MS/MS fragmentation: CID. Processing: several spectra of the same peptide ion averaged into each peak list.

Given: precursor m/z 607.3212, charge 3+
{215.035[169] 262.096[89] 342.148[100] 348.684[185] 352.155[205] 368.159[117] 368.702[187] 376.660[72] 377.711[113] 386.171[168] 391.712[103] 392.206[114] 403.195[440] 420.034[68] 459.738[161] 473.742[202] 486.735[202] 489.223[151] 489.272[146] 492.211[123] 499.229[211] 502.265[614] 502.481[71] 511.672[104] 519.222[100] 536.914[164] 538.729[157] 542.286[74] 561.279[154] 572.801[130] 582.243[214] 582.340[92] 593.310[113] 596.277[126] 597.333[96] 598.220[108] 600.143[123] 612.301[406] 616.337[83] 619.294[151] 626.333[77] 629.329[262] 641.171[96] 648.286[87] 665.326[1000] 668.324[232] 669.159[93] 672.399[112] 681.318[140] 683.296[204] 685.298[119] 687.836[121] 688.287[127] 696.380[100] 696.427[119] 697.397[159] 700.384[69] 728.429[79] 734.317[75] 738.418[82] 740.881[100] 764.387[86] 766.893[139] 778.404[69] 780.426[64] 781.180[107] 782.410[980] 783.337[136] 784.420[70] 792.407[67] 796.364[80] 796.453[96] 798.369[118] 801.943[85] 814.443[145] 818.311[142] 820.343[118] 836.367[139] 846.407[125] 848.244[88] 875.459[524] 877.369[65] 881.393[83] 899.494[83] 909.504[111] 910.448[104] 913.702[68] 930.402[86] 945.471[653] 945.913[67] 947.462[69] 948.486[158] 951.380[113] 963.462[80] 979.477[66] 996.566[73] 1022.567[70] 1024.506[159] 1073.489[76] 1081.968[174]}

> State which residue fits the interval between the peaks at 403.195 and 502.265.
The residue mass of valine (V) is 99.068, which matches the gap of 99.070.

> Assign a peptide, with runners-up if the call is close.
DVHFLK[Acetyl]YPIYVGGNR - 99%

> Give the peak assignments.
- y4+, 403.195
- y5+, 502.265
- y6+, 665.326
- y7+, 778.404
- y8+, 875.459
- b3+, 352.155
- b4+, 499.229
- b5+, 612.301
- b6+, 782.410
- b6++, 391.712
- b7+, 945.471
- y4-NH3+, 386.171
- y6-NH3+, 648.286
- b6-H2O+, 764.387
- b8-H2O+, 1024.506